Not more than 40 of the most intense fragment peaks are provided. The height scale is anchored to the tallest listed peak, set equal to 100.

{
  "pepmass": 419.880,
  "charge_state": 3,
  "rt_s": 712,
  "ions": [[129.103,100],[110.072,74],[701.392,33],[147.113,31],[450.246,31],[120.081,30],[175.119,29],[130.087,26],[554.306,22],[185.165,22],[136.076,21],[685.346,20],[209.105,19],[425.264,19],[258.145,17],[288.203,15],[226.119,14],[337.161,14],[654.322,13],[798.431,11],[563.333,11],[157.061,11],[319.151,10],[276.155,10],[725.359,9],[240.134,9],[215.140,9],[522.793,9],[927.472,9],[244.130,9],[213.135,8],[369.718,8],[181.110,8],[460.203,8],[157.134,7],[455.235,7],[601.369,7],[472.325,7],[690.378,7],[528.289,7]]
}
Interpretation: SN(deam)KEIMEHIR (very strong)
Theoretical neutral mass: 1256.6183 Da | Share of listed intensity explained: 31% | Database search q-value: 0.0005 | From protein: Small ribosomal subunit protein mS25 (MRPS25, P82663) | Location: 94-103 | Taxon: Homo sapiens | Precursor neutral mass: 1256.618 Da | Order not shown by the fragments: S1-N2
Identified fragments:
Imm-H: 110.07
y1: 175.12
y3++: 213.14
y2: 288.20
y3: 425.26
y7-H2O++: 455.24
b4: 460.20
y8++: 528.29
y4: 554.31
y5: 685.35
y6: 798.43
y7: 927.47

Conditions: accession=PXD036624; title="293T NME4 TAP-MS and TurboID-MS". The origin of the sample is Homo sapiens. The sample: strain: HEK293T; material: cells; treatment: bait: NME4. Enzyme used for proteolysis: trypsin. These are HCD spectra acquired on Q Exactive HF.